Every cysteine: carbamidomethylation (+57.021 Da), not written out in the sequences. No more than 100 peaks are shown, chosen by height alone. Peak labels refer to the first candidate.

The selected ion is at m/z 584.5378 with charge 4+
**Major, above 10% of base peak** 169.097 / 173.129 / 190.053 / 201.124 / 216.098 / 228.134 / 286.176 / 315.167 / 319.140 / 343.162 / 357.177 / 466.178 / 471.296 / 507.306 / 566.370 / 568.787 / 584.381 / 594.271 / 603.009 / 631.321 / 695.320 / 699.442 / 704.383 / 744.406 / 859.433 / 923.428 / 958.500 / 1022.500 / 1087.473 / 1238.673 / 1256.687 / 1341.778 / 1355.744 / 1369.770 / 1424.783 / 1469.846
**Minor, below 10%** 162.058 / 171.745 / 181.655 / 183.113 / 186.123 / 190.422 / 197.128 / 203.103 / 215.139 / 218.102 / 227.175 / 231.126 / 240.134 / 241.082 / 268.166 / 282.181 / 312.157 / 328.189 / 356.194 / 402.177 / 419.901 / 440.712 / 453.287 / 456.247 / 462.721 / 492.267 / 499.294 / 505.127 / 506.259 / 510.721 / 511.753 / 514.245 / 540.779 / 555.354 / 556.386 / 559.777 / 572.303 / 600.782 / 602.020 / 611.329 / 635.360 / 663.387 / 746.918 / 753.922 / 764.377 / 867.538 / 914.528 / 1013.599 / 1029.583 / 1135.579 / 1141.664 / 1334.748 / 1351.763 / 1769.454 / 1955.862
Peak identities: [(319.140, "y2 +HY"), (466.178, "y3 +M[Oxidation]"), (594.271, "y4 +K"), (695.320, "y5 +T"), (923.428, "y7 +DL"), (1022.500, "y8 +V"), (511.753, "y8^2+"), (1135.579, "y9 +I"), (190.053, "b1 +[Acetyl]-M[Oxidation]"), (1087.473, "b9"), (600.782, "b10^2+ +I"), (764.377, "b13^2+ +IVD"), (402.177, "y3-CH4SO"), (631.321, "y5-CH4SO"), (744.406, "y6-CH4SO"), (859.433, "y7-CH4SO"), (958.500, "y8-CH4SO"), (559.777, "y9-NH3^2+"), (241.082, "b2-CH4SO"), (162.058, "a1")]
Peptide: [Acetyl]-M[Oxidation]DSVKHTTEIIVDLTKM[Oxidation]HY (confidence 99%)
Mods: acetylation on the N-terminus, oxidation on M1 and oxidation on M17
Formula: C101H163N25O34S2
Error: -0.6 ppm
Bond coverage: 10 of 18
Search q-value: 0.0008

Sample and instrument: The sample under study is from Caenorhabditis elegans. Recorded for this sample: strain: syp-4::ha(ie29); gfp::cosa-1(meIs8); genotype: HA-tagged SYP-4, GFP-tagged COSA-1; material: meiotic nuclei from germline; time: young adult (48 hours after L1); medium: peptone-enriched nematode growth medium with E. coli OP50; treatment: bait: anti-HA antibody (SYP-4::HA); extract: anti-HA immunoprecipitation, in-gel digestion. Digest: chymotrypsin.